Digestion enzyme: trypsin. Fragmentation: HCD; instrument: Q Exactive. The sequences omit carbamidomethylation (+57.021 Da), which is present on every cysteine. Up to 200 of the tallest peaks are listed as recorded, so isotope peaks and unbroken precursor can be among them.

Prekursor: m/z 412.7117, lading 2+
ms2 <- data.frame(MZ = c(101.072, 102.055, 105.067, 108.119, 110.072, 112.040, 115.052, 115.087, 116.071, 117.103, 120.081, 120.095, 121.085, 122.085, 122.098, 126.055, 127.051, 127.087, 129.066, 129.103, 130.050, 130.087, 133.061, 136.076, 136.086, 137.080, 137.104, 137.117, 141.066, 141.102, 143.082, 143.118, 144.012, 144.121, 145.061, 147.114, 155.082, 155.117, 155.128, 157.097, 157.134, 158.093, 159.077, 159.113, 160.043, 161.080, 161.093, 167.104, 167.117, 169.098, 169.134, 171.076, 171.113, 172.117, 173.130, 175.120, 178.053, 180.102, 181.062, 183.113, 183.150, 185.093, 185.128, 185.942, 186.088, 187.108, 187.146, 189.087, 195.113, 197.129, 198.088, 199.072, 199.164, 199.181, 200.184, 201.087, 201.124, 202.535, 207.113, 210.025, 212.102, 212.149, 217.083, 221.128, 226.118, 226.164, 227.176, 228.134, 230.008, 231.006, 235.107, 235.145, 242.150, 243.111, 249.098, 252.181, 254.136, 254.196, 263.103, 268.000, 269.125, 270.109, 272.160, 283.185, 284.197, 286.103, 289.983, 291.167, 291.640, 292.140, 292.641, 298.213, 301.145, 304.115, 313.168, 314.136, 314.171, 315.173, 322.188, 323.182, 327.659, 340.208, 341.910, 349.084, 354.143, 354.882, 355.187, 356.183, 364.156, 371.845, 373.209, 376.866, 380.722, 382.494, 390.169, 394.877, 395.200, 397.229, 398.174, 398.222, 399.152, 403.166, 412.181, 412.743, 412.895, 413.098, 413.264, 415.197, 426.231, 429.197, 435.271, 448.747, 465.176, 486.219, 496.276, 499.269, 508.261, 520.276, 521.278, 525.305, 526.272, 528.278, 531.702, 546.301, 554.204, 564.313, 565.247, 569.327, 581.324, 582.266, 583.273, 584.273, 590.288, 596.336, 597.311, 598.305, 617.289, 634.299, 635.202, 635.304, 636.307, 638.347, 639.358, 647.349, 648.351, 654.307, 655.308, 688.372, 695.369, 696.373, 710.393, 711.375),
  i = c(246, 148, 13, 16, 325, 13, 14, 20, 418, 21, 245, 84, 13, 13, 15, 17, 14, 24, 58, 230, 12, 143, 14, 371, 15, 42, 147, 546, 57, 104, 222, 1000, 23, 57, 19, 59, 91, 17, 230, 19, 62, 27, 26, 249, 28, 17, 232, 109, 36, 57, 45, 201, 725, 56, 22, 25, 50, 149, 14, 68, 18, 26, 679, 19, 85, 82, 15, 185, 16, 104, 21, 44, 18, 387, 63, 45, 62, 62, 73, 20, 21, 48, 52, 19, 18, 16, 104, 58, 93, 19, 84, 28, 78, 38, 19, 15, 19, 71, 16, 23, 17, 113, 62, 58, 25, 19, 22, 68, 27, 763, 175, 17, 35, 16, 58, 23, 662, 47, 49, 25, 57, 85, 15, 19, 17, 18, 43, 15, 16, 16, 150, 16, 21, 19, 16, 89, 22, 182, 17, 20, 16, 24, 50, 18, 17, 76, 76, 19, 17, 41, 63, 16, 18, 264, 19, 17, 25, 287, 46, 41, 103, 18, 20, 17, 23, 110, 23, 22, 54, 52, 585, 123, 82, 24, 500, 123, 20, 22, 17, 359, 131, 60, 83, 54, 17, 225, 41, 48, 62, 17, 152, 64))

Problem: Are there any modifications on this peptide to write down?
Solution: Yes. Modification entry: a heavy SILAC label on R8.

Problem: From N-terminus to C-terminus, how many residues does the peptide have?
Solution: Length: 8 residues.

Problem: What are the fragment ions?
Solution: y(1) (185.128), y(2) (314.171), y(3) (429.197), y(4) (486.219), y(5) (583.273), y(5)^2 (292.140), y(6) (654.307), y(6)^2 (327.659), b(2) (171.113), b(3) (242.150), y(1)-H2O (167.117), a(2) (143.118), int(APG) (226.118), int(PGD) (270.109), int(PGDE) (399.152), imm(E) (102.055), a(2)+i (144.121), b(2)+i (172.117), y(5)^2+i (292.641), y(2)+i (315.173), y(5)+i (584.273), y(6)+i (655.308)

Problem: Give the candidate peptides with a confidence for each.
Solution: {"GIAPGDER[+10.0083]": 0.99}

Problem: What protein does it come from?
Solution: DNA-dependent protein kinase catalytic subunit (PRKDC, P78527, Homo sapiens), residues 1490 to 1497.

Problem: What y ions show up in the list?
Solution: y1, y2, y3, y4, y5 and y6.

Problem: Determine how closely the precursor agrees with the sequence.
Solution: m/z calculated: 412.7105. Resulting error: +3.0 ppm.

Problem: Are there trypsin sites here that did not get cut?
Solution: None present.